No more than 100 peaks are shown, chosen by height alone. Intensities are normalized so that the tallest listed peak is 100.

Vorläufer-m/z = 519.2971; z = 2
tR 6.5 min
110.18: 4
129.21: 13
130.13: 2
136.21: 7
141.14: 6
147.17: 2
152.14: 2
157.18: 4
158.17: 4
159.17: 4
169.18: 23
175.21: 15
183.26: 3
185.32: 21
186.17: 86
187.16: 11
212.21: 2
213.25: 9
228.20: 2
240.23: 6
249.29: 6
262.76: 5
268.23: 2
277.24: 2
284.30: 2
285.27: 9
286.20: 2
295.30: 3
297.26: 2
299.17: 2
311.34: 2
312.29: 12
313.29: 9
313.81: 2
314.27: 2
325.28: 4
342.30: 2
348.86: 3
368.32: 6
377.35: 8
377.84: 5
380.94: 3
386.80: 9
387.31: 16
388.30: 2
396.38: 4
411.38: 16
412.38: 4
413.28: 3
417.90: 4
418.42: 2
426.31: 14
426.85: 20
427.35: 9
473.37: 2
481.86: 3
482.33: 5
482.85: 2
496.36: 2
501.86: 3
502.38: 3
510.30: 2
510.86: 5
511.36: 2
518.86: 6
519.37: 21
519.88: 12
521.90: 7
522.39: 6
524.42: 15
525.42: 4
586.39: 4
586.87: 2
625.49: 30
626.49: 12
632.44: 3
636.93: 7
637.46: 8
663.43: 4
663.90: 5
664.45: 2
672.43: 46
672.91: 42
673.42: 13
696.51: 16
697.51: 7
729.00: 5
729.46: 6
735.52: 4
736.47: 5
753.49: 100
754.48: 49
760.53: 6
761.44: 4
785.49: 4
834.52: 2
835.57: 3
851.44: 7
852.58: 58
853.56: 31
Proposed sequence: GQVGATIVHR - high
Calculated mass: 1036.5778 Da; Precursor error: +1.8 ppm; Explained intensity: 53%; Backbone bonds with an ion: 8 of 9; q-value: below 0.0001; Species: Nitrosopumilus maritimus; Residues the ladder does not order: G1-Q2
Peak annotations: 175.21 = y(1), 312.29 = y(2), 411.38 = y(3), 524.42 = y(4), 625.49 = y(5), 696.51 = y(6), 753.49 = y(7), 852.58 = y(8), 426.85 = y(8)^2, 186.17 = b(2), 285.27 = b(3), 342.30 = b(4), 157.18 = y(1)-H2O, 735.52 = y(7)-H2O, 736.47 = y(7)-NH3, 834.52 = y(8)-H2O, 169.18 = b(2)-NH3, 268.23 = b(3)-NH3, 325.28 = b(4)-NH3, 496.36 = b(6)-H2O, 110.18 = Imm-H, 412.38 = y(3)+i, 525.42 = y(4)+i, 626.49 = y(5)+i, 697.51 = y(6)+i, 754.48 = y(7)+i, 853.56 = y(8)+i

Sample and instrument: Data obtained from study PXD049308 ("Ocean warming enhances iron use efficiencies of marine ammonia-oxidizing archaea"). The sample under study is from Nitrosopumilus maritimus SCM1. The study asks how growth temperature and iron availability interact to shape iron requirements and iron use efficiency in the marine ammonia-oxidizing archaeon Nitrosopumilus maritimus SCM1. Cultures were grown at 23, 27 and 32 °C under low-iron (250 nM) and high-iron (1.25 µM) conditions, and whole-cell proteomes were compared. Protease: trypsin. Instrument for these spectra: Orbitrap Fusion. The fragment scans are low resolution (about ±0.5 m/z).